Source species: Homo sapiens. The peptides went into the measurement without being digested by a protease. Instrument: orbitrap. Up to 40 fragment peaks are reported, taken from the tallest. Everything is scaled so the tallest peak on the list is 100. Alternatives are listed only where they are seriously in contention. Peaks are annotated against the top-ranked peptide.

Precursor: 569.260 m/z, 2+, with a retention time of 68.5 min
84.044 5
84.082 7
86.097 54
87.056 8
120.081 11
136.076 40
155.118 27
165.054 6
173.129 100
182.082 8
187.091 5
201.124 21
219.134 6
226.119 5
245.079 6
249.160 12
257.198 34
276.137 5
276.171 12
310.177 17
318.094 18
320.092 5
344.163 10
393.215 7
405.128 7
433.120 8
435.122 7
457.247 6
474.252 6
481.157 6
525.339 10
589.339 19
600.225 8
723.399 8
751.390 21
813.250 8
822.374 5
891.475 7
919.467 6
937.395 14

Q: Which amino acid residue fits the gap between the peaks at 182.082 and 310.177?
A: Here the gap is 128.095, a match for lysine (K) with its residue mass of 128.095.

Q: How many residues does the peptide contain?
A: Number of residues: 9.

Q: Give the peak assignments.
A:
182.082  y1 +Y
310.177  y2 +K
457.247  y3 +F
822.374  y6 +SDY
937.395  y7 +D
201.124  b2 +SL
173.129  a2
276.171  internal FK
318.094  internal DSD
481.157  internal DSDY
84.082  K-NH3 immonium
86.097  L/I immonium
120.081  F immonium
136.076  Y immonium

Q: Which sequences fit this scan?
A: SLDSDYFKY
Confidence: very strong